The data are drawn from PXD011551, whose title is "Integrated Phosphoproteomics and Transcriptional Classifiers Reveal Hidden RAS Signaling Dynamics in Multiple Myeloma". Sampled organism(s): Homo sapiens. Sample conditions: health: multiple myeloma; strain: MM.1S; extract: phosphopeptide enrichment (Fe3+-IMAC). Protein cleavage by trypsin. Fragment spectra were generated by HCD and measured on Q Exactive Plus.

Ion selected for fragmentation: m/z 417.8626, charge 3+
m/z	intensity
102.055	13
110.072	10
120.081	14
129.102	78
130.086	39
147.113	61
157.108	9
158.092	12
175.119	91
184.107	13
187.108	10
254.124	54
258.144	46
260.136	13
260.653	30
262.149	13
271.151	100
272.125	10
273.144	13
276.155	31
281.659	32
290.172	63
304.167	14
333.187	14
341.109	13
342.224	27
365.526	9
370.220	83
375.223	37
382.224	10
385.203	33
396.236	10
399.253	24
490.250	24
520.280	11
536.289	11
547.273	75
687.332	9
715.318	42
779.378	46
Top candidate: NRVPS[Phospho]AGDVEK
Chance of being right: 0.99
Modifications: phosphorylation on S5
Formula: C48H83N16O21P
Precursor error: +0.3 ppm
Bond coverage: 7 of 10
From protein: Mitochondrial import receptor subunit TOM34 (TOMM34, Q15785)
Protein's organism: Homo sapiens
Observed mass: 1250.566 Da
Order not fixed by the main ion series: N1-R2, P4-A6
Fragment assignments:
102.055 imm. E
129.102 y1-H2O
130.086 y1-NH3
147.113 y1
254.124 b2-NH3
258.144 y2-H2O
271.151 b2
272.125 internal-GDV
276.155 y2
304.167 b6-H3PO4++
342.224 a3
370.220 b3
375.223 y3
385.203 precursor-H3PO4+++
490.250 y4
520.280 y10-H3PO4++
536.289 b5-H3PO4
547.273 y5
687.332 y7-H3PO4
779.378 b8-H3PO4